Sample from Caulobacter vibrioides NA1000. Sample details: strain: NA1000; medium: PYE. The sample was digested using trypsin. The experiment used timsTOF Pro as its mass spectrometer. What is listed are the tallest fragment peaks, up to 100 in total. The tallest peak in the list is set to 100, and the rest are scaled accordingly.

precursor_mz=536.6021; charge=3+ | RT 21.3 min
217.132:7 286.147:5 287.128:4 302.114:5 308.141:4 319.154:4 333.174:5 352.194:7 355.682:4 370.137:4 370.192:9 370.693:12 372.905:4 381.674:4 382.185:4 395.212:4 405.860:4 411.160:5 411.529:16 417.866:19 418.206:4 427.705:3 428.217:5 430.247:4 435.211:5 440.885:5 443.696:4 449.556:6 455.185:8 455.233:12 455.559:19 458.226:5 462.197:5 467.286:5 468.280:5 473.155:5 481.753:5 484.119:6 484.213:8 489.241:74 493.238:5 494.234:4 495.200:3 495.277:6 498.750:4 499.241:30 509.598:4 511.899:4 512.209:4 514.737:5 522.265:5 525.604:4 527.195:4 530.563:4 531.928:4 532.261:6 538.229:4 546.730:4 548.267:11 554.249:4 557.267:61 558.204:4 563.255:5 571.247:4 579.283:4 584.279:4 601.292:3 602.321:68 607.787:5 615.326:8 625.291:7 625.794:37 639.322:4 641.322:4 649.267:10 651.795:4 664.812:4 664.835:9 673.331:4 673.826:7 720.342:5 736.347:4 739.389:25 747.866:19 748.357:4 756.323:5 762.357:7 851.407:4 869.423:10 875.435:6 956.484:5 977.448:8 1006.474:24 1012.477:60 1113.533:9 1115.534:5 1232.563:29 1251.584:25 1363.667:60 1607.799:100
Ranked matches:
- IMLHTGTDHLGQER: 0.99
Elemental formula: C67H110N22O22S
Monoisotopic mass: 1606.7886 Da
Mass error: -2.5 ppm
Matched intensity: 58%
Backbone bonds with an ion: 9 of 13
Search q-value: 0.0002
Neutral mass: 1606.784 Da
Termini: one end was not made by the enzyme
Stretches of unproven order: G6-T7, G11-R14
What each peak is: y2-H2O at 286.147; int(LHT) at 352.194; y6++ at 370.192; int(GTDH) at 411.160; y7++ at 427.705; b8++ at 435.211; y4 at 489.241; b4 at 495.277; y10-H2O++ at 548.267; y10++ at 557.267; y5 at 602.321; y11++ at 625.794; y12-H2O++ at 673.331; y12-NH3++ at 673.826; y6 at 739.389; y13++ at 747.866; b8-H2O at 851.407; b8 at 869.423; b9 at 1006.474; y9 at 1012.477; y10 at 1113.533; y11-H2O at 1232.563; y12 at 1363.667; precursor at 1607.799